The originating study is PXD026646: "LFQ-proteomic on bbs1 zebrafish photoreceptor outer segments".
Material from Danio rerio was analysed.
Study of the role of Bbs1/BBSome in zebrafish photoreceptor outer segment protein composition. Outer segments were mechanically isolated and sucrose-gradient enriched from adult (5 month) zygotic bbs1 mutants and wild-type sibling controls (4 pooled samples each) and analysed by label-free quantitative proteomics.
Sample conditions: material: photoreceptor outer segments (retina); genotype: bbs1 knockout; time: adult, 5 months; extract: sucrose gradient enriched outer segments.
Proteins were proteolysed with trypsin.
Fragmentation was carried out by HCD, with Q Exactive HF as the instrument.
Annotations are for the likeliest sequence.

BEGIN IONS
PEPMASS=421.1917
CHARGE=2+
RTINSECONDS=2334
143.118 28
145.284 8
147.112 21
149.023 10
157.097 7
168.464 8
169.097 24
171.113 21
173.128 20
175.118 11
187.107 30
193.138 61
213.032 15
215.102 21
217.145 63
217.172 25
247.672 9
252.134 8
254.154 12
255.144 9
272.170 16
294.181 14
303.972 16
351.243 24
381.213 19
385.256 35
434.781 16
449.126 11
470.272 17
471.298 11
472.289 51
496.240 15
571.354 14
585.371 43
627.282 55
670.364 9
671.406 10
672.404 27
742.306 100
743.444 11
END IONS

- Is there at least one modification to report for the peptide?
  None to report.

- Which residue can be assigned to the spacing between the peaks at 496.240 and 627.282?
  The gap is 131.042, which matches methionine (M), residue mass 131.040.

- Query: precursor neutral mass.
  840.369 Da, found by subtracting 1.00728 from the m/z and multiplying the difference by 2.

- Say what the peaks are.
  147.112 (y1+), 294.181 (y2+), 381.213 (y3+), 496.240 (y4+), 627.282 (y5+), 742.306 (y6+), 215.102 (b2+), 187.107 (a2+)

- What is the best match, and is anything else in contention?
  VDMDSFK (99%)

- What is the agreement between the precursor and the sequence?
  The m/z should be 421.1917 in theory, so the error is +0.1 ppm.